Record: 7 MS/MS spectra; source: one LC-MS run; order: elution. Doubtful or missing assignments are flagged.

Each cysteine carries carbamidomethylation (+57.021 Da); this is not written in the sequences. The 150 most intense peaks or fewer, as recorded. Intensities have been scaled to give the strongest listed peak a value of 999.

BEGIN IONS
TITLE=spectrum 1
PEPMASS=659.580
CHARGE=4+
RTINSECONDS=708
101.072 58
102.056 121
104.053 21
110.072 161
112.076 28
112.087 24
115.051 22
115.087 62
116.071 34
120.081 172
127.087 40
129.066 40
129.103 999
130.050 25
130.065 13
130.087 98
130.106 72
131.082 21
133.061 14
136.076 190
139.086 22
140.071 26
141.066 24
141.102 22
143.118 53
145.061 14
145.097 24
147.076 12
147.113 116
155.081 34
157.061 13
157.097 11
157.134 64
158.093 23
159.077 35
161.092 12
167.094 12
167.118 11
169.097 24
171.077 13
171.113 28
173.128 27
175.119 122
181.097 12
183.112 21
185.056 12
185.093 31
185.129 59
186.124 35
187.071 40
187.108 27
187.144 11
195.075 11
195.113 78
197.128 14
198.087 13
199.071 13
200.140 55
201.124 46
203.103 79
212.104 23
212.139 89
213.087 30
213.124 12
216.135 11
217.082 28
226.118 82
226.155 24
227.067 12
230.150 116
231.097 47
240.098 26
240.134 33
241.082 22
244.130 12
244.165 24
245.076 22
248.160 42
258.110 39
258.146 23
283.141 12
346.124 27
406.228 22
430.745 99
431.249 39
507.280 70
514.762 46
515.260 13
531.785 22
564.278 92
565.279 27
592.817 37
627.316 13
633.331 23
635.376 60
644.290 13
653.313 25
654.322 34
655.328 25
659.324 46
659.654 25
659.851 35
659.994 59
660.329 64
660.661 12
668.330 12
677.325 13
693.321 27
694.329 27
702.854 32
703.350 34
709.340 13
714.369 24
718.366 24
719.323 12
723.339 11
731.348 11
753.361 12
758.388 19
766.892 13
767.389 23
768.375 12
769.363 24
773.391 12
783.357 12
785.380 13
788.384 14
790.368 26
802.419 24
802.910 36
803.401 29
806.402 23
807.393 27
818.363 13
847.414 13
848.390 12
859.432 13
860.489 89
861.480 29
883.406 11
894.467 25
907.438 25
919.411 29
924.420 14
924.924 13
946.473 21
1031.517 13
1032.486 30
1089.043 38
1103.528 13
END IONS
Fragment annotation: 147.113 (y1 +K), 248.160 (y2 +T), 406.228 (y4 +SA), 507.280 (y5 +T), 635.376 (y6 +K), 860.489 (y8 +PQ), 430.745 (y8²⁺), 653.313 (y12²⁺), 702.854 (y13²⁺ +V), 766.892 (y14²⁺ +K), 802.419 (y15²⁺ +A), 894.467 (y17²⁺ +AL), 230.150 (b2 +TK), 719.323 (b7), 919.411 (b9 +EA), 1032.486 (b10 +L), 1103.528 (b11 +A), 129.103 (y1-H2O), 130.087 (y1-NH3), 116.071 (y2-NH3²⁺), 758.388 (y14-NH3²⁺), 212.139 (b2-H2O), 213.124 (b2-NH3), 157.097 (b3-H2O²⁺), 644.290 (b6-H2O), 101.072 (Q immonium), 102.056 (E immonium), 431.249 (y8²⁺ 13C), 703.350 (y13²⁺ 13C), 767.389 (y14²⁺ 13C)
Potential peptides:
- TKTEN(deam)SGEALAKVEDSNPQKTSATK (confidence 0.99)
Mods: deamidation on N5
Theoretical neutral mass: 2634.2984 Da
Backbone bonds with an ion: 14 of 24
Measured neutral mass: 2634.291 Da

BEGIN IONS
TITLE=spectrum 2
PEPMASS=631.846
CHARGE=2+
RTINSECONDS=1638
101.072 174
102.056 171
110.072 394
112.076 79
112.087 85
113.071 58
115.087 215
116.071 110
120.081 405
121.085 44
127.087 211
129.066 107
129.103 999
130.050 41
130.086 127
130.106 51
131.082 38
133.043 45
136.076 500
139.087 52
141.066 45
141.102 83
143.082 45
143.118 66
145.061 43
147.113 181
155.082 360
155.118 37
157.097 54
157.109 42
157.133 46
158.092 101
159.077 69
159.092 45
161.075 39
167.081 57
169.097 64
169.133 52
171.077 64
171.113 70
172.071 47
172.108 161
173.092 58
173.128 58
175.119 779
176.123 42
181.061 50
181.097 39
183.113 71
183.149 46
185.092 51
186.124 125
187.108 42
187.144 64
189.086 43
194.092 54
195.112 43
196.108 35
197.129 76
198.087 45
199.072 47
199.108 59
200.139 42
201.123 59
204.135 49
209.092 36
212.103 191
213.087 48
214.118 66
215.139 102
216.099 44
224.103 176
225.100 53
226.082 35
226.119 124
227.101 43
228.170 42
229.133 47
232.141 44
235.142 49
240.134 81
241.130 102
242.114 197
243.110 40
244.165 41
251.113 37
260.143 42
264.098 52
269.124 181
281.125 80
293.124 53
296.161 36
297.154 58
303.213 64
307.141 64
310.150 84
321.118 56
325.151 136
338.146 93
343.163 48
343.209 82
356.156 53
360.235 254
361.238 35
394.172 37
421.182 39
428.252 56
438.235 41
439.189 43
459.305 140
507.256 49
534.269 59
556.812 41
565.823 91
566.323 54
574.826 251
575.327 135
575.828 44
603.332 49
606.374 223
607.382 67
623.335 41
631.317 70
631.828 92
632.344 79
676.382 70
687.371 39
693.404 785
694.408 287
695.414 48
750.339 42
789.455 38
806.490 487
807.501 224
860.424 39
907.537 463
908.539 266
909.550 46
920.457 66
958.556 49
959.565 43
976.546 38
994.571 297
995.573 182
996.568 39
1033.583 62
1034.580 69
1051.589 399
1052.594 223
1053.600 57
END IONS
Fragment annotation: 175.119 (y1 +R), 303.213 (y2 +K), 360.235 (y3 +G), 459.305 (y4 +V), 606.374 (y5 +F), 693.404 (y6 +S), 806.490 (y7 +L), 907.537 (y8 +T), 994.571 (y9 +S), 1051.589 (y10 +G), 574.826 (y11²⁺ +P), 603.332 (y12²⁺ +G), 212.103 (b3 +GGP), 269.124 (b4 +G), 356.156 (b5 +S), 157.109 (y1-H2O), 158.092 (y1-NH3), 343.209 (y3-NH3), 676.382 (y6-NH3), 789.455 (y7-NH3), 1033.583 (y10-H2O), 565.823 (y11-H2O²⁺), 194.092 (b3-H2O), 251.113 (b4-H2O), 338.146 (b5-H2O), 439.189 (b6-H2O), 241.130 (a4), 623.335 (parent-NH3²⁺), 127.087 (internal GP-CO), 129.103 (internal VG-CO), 145.061 (internal GS), 155.082 (internal GP), 157.097 (internal VG), 171.077 (internal ST-H2O), 173.128 (internal LS-CO), 183.113 (internal LS-H2O), 186.124 (internal GK), 187.144 (internal TL-CO), 189.086 (internal ST), 197.129 (internal TL-H2O), 201.123 (internal LS), 215.139 (internal TL), 224.103 (internal PGS-H2O), 242.114 (internal PGS), 343.163 (internal PGST), 112.087 (R-NH3 immonium), 120.081 (F immonium), 121.085 (F immonium 13C), 130.106 (internal VG-CO 13C), 176.123 (y1 13C), 361.238 (y3 13C), 566.323 (y11-H2O²⁺ 13C), 575.327 (y11²⁺ 13C), 575.828 (y11²⁺ 13C2), 607.382 (y5 13C), 694.408 (y6 13C), 695.414 (y6 13C2), 908.539 (y8 13C), 909.550 (y8 13C2), 995.573 (y9 13C), 1034.580 (y10-H2O 13C), 1052.594 (y10 13C), 1053.600 (y10 13C2)
Potential peptides:
- GGPGSTLSFVGKR (confidence 0.99)
Mods: none
Theoretical neutral mass: 1261.6779 Da
Backbone bonds with an ion: 12 of 12
Measured neutral mass: 1261.677 Da

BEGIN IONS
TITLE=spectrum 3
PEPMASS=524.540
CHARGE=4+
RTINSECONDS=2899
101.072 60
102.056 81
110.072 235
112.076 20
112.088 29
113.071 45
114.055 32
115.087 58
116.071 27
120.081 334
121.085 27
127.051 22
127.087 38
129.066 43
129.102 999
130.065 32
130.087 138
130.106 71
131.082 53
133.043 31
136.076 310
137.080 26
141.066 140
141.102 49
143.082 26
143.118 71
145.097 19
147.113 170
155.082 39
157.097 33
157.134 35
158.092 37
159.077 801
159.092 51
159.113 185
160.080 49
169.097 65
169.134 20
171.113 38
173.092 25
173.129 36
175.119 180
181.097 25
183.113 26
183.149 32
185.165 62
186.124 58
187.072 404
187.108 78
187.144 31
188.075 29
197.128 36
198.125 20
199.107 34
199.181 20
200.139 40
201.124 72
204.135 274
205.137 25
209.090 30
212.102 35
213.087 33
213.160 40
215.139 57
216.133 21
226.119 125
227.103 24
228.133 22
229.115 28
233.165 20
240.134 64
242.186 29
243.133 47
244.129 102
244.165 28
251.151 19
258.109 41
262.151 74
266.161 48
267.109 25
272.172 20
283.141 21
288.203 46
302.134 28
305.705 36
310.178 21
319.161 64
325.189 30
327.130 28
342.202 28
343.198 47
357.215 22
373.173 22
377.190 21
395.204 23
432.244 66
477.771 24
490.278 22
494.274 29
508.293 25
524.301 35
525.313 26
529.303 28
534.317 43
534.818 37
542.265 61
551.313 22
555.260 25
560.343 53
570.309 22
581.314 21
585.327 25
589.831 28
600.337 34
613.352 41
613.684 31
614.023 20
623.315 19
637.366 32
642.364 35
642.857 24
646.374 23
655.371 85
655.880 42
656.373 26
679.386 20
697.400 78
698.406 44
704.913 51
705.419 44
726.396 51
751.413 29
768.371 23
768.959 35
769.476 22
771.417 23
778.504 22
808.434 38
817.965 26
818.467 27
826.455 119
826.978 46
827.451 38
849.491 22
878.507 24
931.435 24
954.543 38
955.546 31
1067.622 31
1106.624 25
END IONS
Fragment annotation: 147.113 (y1 +K), 204.135 (y2 +G), 319.161 (y3 +D), 432.244 (y4 +L), 560.343 (y5 +K), 697.400 (y6 +H), 954.543 (y8 +KE), 477.771 (y8²⁺), 1067.622 (y9 +L), 534.317 (y9²⁺), 704.913 (y12²⁺ +VLE), 768.959 (y13²⁺ +K), 551.313 (y14³⁺ +D), 613.352 (y16³⁺ +SV), 187.072 (b2 +DA), 258.109 (b3 +A), 129.102 (y1-H2O), 130.087 (y1-NH3), 186.124 (y2-H2O), 187.108 (y2-NH3), 302.134 (y3-NH3), 679.386 (y6-H2O), 808.434 (y7-H2O), 589.831 (y10-H2O²⁺), 646.374 (y11-H2O²⁺), 817.965 (y14-NH3²⁺), 327.130 (b4-H2O), 159.077 (a2), 342.202 (internal VLE), 343.198 (internal VDK), 357.215 (internal KLD), 373.173 (internal ASVD), 395.204 (internal KEH), 494.274 (internal HKLD), 102.056 (E immonium), 110.072 (H immonium), 130.106 (y1-H2O 13C), 160.080 (a2 13C), 188.075 (b2 13C), 205.137 (y2 13C), 534.818 (y9²⁺ 13C), 613.684 (y16³⁺ 13C), 614.023 (y16³⁺ 13C2), 698.406 (y6 13C), 705.419 (y12²⁺ 13C), 818.467 (y14-NH3²⁺ 13C), 955.546 (y8 13C)
Potential peptides:
- DAASVDKVLELKEHKLDGK (confidence 0.99)
Mods: none
Theoretical neutral mass: 2094.1321 Da
Backbone bonds with an ion: 13 of 18
Measured neutral mass: 2094.131 Da

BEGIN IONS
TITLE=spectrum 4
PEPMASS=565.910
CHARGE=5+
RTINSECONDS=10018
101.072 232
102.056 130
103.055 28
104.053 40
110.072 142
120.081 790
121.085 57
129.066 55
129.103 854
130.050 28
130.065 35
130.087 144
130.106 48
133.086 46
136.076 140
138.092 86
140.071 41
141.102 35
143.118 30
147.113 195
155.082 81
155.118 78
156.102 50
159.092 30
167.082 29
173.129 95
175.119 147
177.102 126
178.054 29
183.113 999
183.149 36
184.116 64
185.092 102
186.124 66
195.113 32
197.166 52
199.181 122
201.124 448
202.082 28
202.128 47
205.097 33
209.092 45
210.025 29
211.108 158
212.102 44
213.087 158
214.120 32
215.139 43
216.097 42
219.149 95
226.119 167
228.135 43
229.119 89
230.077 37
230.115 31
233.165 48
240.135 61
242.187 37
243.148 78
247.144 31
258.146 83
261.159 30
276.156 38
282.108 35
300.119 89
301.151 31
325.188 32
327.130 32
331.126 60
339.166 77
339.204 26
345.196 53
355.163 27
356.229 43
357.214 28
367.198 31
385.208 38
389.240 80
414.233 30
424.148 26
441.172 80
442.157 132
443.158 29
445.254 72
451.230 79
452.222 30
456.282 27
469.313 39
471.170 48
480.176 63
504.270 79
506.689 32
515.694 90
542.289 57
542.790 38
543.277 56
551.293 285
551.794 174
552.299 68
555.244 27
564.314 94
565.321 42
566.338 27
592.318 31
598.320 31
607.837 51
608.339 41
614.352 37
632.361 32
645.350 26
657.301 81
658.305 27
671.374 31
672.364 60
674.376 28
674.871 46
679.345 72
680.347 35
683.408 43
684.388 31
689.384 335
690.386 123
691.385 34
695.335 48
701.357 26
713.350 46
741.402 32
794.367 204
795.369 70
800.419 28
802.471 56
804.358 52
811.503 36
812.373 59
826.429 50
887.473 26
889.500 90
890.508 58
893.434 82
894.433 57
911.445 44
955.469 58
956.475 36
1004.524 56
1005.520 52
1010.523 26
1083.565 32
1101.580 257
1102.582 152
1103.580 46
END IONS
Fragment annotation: 147.113 (y1 +K), 276.156 (y2 +E), 389.240 (y3 +I), 504.270 (y4 +D), 632.361 (y5 +K), 689.384 (y6 +G), 345.196 (y6²⁺), 802.471 (y7 +I), 889.500 (y8 +S), 445.254 (y8²⁺), 1004.524 (y9 +D), 1101.580 (y10 +P), 551.293 (y10²⁺), 607.837 (y11²⁺ +I), 229.119 (b2 +EV), 129.103 (y1-H2O), 130.087 (y1-NH3), 258.146 (y2-H2O), 614.352 (y5-H2O), 671.374 (y6-H2O), 672.364 (y6-NH3), 1083.565 (y10-H2O), 542.289 (y10-H2O²⁺), 211.108 (b2-H2O), 339.166 (b3-H2O), 555.244 (b5-H2O), 911.445 (b8-H2O), 102.056 (a1), 201.124 (a2), 282.108 (internal PDS-H2O), 300.119 (internal PDS), 301.151 (internal GKD), 356.229 (internal NKL), 357.214 (internal DLK), 414.233 (internal IGKD), 456.282 (internal KEVV), 469.313 (internal NKLI), 598.320 (internal PDSIGK), 101.072 (Q immonium), 202.128 (a2 13C), 542.790 (y10-H2O²⁺ 13C), 551.794 (y10²⁺ 13C), 552.299 (y10²⁺ 13C2), 608.339 (y11²⁺ 13C), 690.386 (y6 13C), 691.385 (y6 13C2), 890.508 (y8 13C), 1005.520 (y9 13C), 1102.582 (y10 13C), 1103.580 (y10 13C2)
Potential peptides:
- EVQTN(deam)DLKEVVNKLIPDSIGKDIEK (confidence 0.60)
- EVQTNDLKEVVN(deam)KLIPDSIGKDIEK (confidence 0.25)
Positional isomers that this scan does not fully resolve.
Measured neutral mass: 2824.514 Da

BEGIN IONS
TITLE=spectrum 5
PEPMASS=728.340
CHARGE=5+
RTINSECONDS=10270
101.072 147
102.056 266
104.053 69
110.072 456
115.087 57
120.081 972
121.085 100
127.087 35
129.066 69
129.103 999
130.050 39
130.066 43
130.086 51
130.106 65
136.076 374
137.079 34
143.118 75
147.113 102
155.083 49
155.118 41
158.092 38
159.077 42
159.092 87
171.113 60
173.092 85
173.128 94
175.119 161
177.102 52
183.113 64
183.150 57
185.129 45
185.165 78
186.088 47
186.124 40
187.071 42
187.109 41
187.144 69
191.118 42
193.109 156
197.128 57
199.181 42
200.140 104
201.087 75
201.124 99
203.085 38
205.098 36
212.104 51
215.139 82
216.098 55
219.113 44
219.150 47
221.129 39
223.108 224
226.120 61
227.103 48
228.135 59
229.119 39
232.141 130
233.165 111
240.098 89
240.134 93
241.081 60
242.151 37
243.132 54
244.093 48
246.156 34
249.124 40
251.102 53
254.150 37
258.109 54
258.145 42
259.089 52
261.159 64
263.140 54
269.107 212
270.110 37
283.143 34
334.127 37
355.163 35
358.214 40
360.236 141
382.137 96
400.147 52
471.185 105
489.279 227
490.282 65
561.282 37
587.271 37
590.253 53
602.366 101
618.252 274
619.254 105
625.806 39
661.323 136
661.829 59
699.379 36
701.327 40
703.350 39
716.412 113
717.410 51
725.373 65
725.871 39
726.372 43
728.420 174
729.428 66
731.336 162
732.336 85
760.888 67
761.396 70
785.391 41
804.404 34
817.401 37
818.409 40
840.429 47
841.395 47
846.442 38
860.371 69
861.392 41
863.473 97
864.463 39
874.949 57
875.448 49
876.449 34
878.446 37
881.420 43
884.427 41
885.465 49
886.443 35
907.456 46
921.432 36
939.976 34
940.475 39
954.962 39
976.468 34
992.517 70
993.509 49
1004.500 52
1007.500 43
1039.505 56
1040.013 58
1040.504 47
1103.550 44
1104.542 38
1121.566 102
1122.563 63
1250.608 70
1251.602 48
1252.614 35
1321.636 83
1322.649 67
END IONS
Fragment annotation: 175.119 (y1 +R), 232.141 (y2 +G), 360.236 (y3 +K), 489.279 (y4 +E), 602.366 (y5 +I), 716.412 (y6 +N), 863.473 (y7 +F), 992.517 (y8 +E), 1121.566 (y9 +E), 561.282 (y9²⁺), 1250.608 (y10 +E), 625.806 (y10²⁺), 1321.636 (y11 +A), 661.323 (y11²⁺), 725.373 (y12²⁺ +K), 760.888 (y13²⁺ +A), 818.409 (y14²⁺ +D), 874.949 (y15²⁺ +I), 1039.505 (y18²⁺ +AEE), 1103.550 (y19²⁺ +K), 817.401 (y21³⁺ +N(deam)E), 1007.500 (y26³⁺), 269.107 (b2 +HM), 400.147 (b3 +M), 471.185 (b4 +A), 618.252 (b5 +F), 731.336 (b6 +I), 860.371 (b7 +E), 158.092 (y1-NH3), 699.379 (y6-NH3), 846.442 (y7-NH3), 382.137 (b3-H2O), 159.077 (internal AN(deam)-CO), 173.092 (internal EA-CO), 186.124 (internal KG), 187.071 (internal AN(deam)), 191.118 (internal AF-CO), 200.140 (internal KA), 201.087 (internal EA), 201.124 (internal ID-CO), 203.085 (internal MA), 219.113 (internal AF), 228.135 (internal NI), 229.119 (internal ID), 233.165 (internal FI-CO), 240.098 (internal EQ-H2O), 240.134 (internal EK-H2O), 258.109 (internal EQ), 258.145 (internal EK), 261.159 (internal FI), 334.127 (internal MMA), 101.072 (Q immonium), 102.056 (E immonium), 104.053 (M immonium), 110.072 (H immonium), 120.081 (F immonium), 121.085 (F immonium 13C), 270.110 (b2 13C), 490.282 (y4 13C), 619.254 (b5 13C), 661.829 (y11²⁺ 13C), 717.410 (y6 13C), 725.871 (y12²⁺ 13C), 726.372 (y12²⁺ 13C2), 732.336 (b6 13C), 761.396 (y13²⁺ 13C), 875.448 (y15²⁺ 13C), 1040.013 (y18²⁺ 13C), 1122.563 (y9 13C), 1251.602 (y10 13C), 1252.614 (y10 13C2), 1322.649 (y11 13C)
Potential peptides:
- HMMAFIEQEAN(deam)EKAEEIDAKAEEEFNIEKGR (confidence 0.65)
- HMMAFIEQ(deam)EANEKAEEIDAKAEEEFNIEKGR (confidence 0.30)
- HMMAFIEQEANEKAEEIDAKAEEEFNIEKGR via the M+1 peak (confidence 0.05)
Measured neutral mass: 3636.664 Da

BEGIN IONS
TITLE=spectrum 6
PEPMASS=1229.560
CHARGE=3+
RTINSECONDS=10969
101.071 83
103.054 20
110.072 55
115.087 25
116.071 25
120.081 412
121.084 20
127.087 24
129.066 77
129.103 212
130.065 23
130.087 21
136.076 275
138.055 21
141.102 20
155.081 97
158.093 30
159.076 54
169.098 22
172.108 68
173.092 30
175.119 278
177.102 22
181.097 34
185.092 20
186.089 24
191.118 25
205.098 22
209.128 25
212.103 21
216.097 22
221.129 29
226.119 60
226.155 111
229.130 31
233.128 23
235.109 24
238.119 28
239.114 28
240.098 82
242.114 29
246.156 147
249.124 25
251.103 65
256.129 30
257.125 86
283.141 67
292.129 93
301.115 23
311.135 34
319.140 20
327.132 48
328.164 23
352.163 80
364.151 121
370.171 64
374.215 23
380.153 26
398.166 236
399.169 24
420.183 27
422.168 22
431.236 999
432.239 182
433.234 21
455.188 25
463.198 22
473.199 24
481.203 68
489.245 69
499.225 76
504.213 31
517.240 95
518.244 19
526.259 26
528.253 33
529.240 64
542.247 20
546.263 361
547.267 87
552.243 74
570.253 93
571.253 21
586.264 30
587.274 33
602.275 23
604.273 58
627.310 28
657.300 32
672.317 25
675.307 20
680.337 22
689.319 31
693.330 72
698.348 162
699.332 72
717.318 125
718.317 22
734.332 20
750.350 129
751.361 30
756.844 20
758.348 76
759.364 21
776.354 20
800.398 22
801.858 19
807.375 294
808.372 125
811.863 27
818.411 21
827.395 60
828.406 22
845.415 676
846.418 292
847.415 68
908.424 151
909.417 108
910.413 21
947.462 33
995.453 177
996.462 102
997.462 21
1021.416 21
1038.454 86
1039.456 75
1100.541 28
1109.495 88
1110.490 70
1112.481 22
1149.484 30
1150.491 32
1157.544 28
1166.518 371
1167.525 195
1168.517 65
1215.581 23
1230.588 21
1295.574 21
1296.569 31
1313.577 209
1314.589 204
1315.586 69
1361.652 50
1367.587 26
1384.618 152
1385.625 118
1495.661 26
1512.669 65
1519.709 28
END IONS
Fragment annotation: 175.119 (y1 +R), 246.156 (y2 +A), 374.215 (y3 +Q), 431.236 (y4 +G), 546.263 (y5 +D), 693.330 (y6 +F), 750.350 (y7 +G), 807.375 (y8 +G), 908.424 (y9 +T), 995.453 (y10 +S), 1109.495 (y11 +N), 1166.518 (y12 +G), 1313.577 (y13 +F), 657.300 (y13²⁺), 1384.618 (y14 +A), 1512.669 (y15 +Q), 756.844 (y15²⁺), 226.155 (b2 +KP), 526.259 (b6), 627.310 (b7 +T), 698.348 (b8 +A), 845.415 (b9 +F), 1100.541 (b12 +PGT), 1157.544 (b13 +G), 1361.652 (b15 +GF), 1519.709 (b17 +SA), 158.093 (y1-NH3), 229.130 (y2-NH3), 528.253 (y5-H2O), 529.240 (y5-NH3), 1149.484 (y12-NH3), 1295.574 (y13-H2O), 1296.569 (y13-NH3), 1367.587 (y14-NH3), 1495.661 (y15-NH3), 811.863 (y16-H2O²⁺), 209.128 (b2-NH3), 169.098 (b4-NH3²⁺), 680.337 (b8-H2O), 827.395 (b9-H2O), 672.317 (b15-H2O²⁺), 127.087 (internal PG-CO), 129.066 (internal GA), 155.081 (internal PG), 159.076 (internal GT), 173.092 (internal TA), 177.102 (internal GF-CO), 186.089 (internal GQ), 205.098 (internal GF), 216.097 (internal GTG), 221.129 (internal TF-CO), 226.119 (internal PGA), 235.109 (internal FS), 238.119 (internal PGT-H2O), 249.124 (internal TF), 256.129 (internal PGT), 257.125 (internal QQ), 283.141 (internal PGAG), 292.129 (internal YQ), 301.115 (internal DGQ), 319.140 (internal FGN), 328.164 (internal QQA), 364.151 (internal TFD), 370.171 (internal PGTGG), 398.166 (internal PGAGD), 517.240 (internal PGTGGF), 101.071 (Q immonium), 120.081 (F immonium), 136.076 (Y immonium), 121.084 (F immonium 13C), 399.169 (internal PGAGD 13C), 432.239 (y4 13C), 518.244 (internal PGTGGF 13C), 547.267 (y5 13C), 808.372 (y8 13C), 828.406 (b9-H2O 13C), 846.418 (b9 13C), 847.415 (b9 13C2), 996.462 (y10 13C), 997.462 (y10 13C2), 1110.490 (y11 13C), 1150.491 (y12-NH3 13C), 1167.525 (y12 13C), 1314.589 (y13 13C), 1315.586 (y13 13C2), 1385.625 (y14 13C)
Potential peptides:
- KPGAGDTAFPGTGGFSATFDYQQAFGNSTGGFDGQAR via the M+1 peak (confidence 0.90)
Mods: none
Theoretical neutral mass: 3684.6506 Da
Backbone bonds with an ion: 24 of 36
Measured neutral mass: 3685.658 Da (M+1 peak)

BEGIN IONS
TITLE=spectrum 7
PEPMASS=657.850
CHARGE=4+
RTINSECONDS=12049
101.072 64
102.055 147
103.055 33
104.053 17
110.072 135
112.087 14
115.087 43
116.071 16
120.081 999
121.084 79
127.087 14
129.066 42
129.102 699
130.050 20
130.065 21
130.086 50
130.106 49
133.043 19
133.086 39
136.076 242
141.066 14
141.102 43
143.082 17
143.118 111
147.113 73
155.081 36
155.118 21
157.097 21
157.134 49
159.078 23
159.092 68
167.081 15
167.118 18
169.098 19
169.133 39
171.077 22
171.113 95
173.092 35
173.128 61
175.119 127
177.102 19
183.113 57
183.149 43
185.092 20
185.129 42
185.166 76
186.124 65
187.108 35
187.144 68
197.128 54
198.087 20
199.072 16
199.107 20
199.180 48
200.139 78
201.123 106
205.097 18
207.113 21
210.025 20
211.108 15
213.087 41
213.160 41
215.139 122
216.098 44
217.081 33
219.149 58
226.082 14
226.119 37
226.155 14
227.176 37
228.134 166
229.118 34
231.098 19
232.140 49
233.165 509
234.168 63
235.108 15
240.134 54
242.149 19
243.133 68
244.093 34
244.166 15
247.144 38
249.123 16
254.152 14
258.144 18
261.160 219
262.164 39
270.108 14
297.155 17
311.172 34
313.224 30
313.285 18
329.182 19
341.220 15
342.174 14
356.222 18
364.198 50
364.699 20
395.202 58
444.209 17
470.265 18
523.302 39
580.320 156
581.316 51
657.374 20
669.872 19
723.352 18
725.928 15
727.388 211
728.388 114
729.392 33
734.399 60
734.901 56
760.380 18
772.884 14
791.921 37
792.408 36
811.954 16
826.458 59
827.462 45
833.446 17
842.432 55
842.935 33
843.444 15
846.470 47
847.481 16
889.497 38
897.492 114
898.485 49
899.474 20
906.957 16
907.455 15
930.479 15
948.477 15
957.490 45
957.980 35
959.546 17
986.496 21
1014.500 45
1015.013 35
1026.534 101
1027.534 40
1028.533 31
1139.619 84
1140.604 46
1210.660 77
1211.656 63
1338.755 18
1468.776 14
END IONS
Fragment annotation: 175.119 (y1 +R), 232.140 (y2 +G), 395.202 (y3 +Y), 523.302 (y4 +K), 580.320 (y5 +G), 727.388 (y6 +F), 364.198 (y6²⁺), 243.133 (y6³⁺), 826.458 (y7 +V), 897.492 (y8 +A), 1026.534 (y9 +E), 1139.619 (y10 +L), 1210.660 (y11 +A), 1338.755 (y12 +K), 669.872 (y12²⁺), 734.399 (y13²⁺ +E), 791.921 (y14²⁺ +N(deam)), 842.432 (y15²⁺ +T), 906.957 (y16²⁺ +E), 957.490 (y17²⁺ +T), 1014.500 (y18²⁺ +N), 261.160 (b2 +LF), 948.477 (y17-H2O²⁺), 233.165 (a2), 143.118 (internal IG-CO), 157.134 (internal AL-CO), 171.113 (internal IG), 177.102 (internal FG-CO), 185.129 (internal AL), 186.124 (internal GK), 198.087 (internal NT-H2O), 199.072 (internal TN(deam)-H2O), 200.139 (internal KA), 205.097 (internal FG), 213.087 (internal TE-H2O), 216.098 (internal NT), 217.081 (internal TN(deam)), 219.149 (internal VF-CO), 228.134 (internal LN), 231.098 (internal TE), 240.134 (internal EK-H2O), 247.144 (internal VF), 258.144 (internal EK), 311.172 (internal LNT-H2O), 313.224 (internal KAL), 329.182 (internal LNT), 341.220 (internal IGGL), 342.174 (internal GGLN), 444.209 (internal N(deam)EKA), 102.055 (E immonium), 112.087 (R-NH3 immonium), 120.081 (F immonium), 136.076 (Y immonium), 121.084 (F immonium 13C), 234.168 (a2 13C), 262.164 (b2 13C), 364.699 (y6²⁺ 13C), 728.388 (y6 13C), 729.392 (y6 13C2), 734.901 (y13²⁺ 13C), 827.462 (y7 13C), 842.935 (y15²⁺ 13C), 843.444 (y15²⁺ 13C2), 907.455 (y16²⁺ 13C), 1027.534 (y9 13C), 1028.533 (y9 13C2), 1211.656 (y11 13C)
Potential peptides:
- LFIGGLNTETN(deam)EKALEAVFGKYGR (confidence 0.98)
Mods: deamidation on N11
Theoretical neutral mass: 2627.3595 Da
Backbone bonds with an ion: 19 of 23
Measured neutral mass: 2627.371 Da

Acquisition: Taxon: Homo sapiens. Nuclear protein extracts of untreated PBMCs, split into four fractions, digested and analysed by LC-MS/MS on a Q Exactive high-resolution mass spectrometer. Recorded for this sample: material: peripheral blood mononuclear cells; treatment: untreated control; extract: nuclear proteins; method: Q Exactive LC-MS/MS. For digestion, trypsin was used. The method of fragmentation was HCD.